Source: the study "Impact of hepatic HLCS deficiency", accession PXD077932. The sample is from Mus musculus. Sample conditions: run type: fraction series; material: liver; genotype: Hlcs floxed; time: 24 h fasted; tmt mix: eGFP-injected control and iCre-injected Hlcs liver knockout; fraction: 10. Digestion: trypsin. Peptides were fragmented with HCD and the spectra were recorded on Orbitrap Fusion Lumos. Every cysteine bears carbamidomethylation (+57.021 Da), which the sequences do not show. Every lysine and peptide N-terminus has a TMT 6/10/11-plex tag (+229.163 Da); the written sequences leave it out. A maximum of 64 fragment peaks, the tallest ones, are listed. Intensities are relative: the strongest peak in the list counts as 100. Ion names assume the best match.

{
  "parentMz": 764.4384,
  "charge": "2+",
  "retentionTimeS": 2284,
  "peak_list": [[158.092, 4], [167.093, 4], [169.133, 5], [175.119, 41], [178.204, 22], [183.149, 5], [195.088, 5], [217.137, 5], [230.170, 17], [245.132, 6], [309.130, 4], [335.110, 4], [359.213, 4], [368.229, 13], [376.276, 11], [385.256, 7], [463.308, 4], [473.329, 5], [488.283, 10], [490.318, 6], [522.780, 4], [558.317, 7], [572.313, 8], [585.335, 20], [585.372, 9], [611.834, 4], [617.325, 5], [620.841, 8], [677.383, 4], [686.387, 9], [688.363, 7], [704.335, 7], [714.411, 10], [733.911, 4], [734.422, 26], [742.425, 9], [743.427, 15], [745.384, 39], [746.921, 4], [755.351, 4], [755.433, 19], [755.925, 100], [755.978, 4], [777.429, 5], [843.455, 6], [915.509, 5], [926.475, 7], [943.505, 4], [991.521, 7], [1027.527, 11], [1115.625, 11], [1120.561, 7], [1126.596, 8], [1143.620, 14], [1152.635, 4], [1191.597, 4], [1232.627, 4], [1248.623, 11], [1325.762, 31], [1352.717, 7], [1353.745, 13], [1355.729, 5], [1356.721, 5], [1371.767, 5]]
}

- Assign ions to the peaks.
  y1 +R = 175.119; y3 +PL = 385.256; y5 +TV = 585.372; y6 +E = 714.411; y7 +E = 843.455; y10^2 +GIR = 585.335; b1 +E = 359.213; b6 = 943.505; b7^2 +T = 522.780; b8 +V = 1143.620; b8^2 = 572.313; b9^2 +P = 620.841; b10 +L = 1353.745; b10^2 = 677.383; y1-NH3 = 158.092; y3-NH3 = 368.229; y10-NH3 = 1152.635; b6-NH3 = 926.475; b7-NH3 = 1027.527; b8-NH3 = 1126.596; b9-H2O^2 = 611.834; a6 = 915.509; a8 = 1115.625; a10 = 1325.762; p-H2O^2 = 755.433; p-NH3^2 = 755.925; intact tag = 230.170

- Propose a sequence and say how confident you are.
  EGIREETVPLR 99%